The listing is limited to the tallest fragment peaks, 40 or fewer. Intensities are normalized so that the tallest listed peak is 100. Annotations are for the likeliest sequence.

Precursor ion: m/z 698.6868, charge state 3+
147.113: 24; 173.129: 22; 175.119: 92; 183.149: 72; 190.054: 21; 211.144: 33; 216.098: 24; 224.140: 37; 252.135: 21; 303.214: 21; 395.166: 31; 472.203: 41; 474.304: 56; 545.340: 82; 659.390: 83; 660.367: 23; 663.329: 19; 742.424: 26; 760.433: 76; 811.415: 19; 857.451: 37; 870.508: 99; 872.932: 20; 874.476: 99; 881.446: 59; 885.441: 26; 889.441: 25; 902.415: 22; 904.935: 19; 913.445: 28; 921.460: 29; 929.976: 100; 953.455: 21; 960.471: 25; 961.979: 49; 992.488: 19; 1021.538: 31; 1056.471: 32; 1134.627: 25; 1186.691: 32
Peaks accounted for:
- y1, 175.119
- NT internal, 216.098
- b2-17, 252.135
- b8-17^2, 472.203
- y4, 474.304
- y5, 545.340
- y6, 659.390
- y7-18, 742.424
- y7, 760.433
- y14^2, 811.415
- y8-17, 857.451
- y8, 874.476
- y16-64^2, 881.446
- b16-17^2, 902.415
- y16-17^2, 904.935
- y16^2, 913.445
- y17-64^2, 929.976
- y17-17^2, 953.455
- b17^2, 960.471
- y17^2, 961.979
- y9, 1021.538
- b9-17, 1056.471
- y10, 1134.627
Best hit: K[Carbamyl]PGM[Oxidation]TRDDLFNTNASIVR
P(correct): 0.60
Competing matches: [Carbamyl]-KPGM[Oxidation]TRDDLFNTNASIVR, probability 0.30
Too few site-determining ions to place the modification firmly.

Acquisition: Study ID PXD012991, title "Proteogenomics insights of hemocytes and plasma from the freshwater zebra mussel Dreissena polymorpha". The origin of the sample is Dreissena polymorpha. Protease for the digest: trypsin. Run on Q Exactive.